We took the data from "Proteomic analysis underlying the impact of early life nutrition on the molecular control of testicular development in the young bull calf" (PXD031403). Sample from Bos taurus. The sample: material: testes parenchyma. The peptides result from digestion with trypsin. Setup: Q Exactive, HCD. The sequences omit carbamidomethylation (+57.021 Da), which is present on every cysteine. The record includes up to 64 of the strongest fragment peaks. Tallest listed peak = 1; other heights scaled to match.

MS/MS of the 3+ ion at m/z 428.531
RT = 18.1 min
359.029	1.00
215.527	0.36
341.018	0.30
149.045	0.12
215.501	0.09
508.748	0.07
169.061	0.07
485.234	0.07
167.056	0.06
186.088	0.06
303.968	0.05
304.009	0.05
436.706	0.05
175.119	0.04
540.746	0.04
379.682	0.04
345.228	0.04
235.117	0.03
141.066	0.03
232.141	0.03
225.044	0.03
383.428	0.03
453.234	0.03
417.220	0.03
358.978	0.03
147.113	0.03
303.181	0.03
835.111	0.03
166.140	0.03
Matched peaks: {"175.119": "y1 +R", "232.141": "y2 +G", "345.228": "y3 +L", "379.682": "y6++ +HM(+15.99)E", "436.706": "y7++ +N", "485.234": "y8++ +P", "186.088": "b2 +AN", "453.234": "y8-CH4SO++", "540.746": "y9-H2O++", "169.061": "b2-NH3"}
Peptide call: ANEPNHM(+15.99)ELGR - 90%
Mods: oxidation on M7
Chemical formula: C51H82N18O19S
Intensity explained: 16%
Bonds covered: 7 of 10
From protein: Vacuolar protein sorting-associated protein 18 homolog (VPS18, A6QR33)
Taxon: Bos taurus
Observed mass: 1282.571 Da
Stretches of unproven order: A1-N2, H6-E8